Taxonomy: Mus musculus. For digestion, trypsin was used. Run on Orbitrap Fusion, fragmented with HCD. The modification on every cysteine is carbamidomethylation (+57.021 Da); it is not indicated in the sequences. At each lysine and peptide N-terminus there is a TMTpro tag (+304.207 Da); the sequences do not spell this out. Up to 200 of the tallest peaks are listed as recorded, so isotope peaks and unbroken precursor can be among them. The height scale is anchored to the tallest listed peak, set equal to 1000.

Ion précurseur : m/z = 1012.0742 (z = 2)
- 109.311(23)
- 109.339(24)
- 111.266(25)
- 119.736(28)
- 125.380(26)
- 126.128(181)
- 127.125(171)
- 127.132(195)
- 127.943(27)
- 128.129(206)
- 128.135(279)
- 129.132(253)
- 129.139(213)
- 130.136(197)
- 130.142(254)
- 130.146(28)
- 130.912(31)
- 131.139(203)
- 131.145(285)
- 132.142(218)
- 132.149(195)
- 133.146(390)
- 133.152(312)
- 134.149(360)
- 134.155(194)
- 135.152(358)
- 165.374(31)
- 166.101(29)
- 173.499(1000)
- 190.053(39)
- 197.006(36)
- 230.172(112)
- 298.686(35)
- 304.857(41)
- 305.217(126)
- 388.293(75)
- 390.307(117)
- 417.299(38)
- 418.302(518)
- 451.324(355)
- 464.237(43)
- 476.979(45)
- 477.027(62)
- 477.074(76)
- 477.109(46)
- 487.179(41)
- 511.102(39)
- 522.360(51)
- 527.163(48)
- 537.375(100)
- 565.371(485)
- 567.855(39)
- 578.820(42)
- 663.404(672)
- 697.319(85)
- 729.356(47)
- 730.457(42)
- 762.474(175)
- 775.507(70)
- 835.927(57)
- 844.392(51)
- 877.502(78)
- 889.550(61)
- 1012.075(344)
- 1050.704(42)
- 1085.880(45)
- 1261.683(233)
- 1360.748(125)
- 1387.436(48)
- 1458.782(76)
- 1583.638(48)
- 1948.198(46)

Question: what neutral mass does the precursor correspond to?
The m/z less the proton mass (1.00728), all multiplied by 2, is 2022.134 Da.

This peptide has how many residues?
12 residues in total.

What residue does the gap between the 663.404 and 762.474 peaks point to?
The gap comes to 99.070. The residue that fits is valine (V), residue mass 99.068.

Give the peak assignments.
* 451.32 = y1 +K
* 663.40 = y3 +PD
* 762.47 = y4 +V
* 877.50 = y5 +D
* 1458.78 = y10
* 418.30 = b1 +L
* 565.37 = b2 +F
* 775.51 = b4 +PL
* 889.55 = b5 +N
* 1261.68 = b8 +QED
* 1360.75 = b9 +V
* 390.31 = a1
* 537.38 = a2
* 1012.08 = prec++
* 487.18 = NQED internal
* 697.32 = PLNQED internal
* 305.22 = intact tag
* 126.13 = reporter ion
* 127.13 = reporter ion
* 127.13 = reporter ion
* 128.13 = reporter ion
* 128.14 = reporter ion
* 129.13 = reporter ion
* 129.14 = reporter ion
* 130.14 = reporter ion
* 130.14 = reporter ion
* 130.15 = reporter ion
* 131.14 = reporter ion
* 131.15 = reporter ion
* 132.14 = reporter ion
* 132.15 = reporter ion
* 133.15 = reporter ion
* 133.15 = reporter ion
* 134.15 = reporter ion
* 134.16 = reporter ion
* 135.15 = reporter ion

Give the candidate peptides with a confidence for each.
LFPLNQEDVPDK 99%

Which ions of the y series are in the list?
y1, y3, y4, y5 and y10.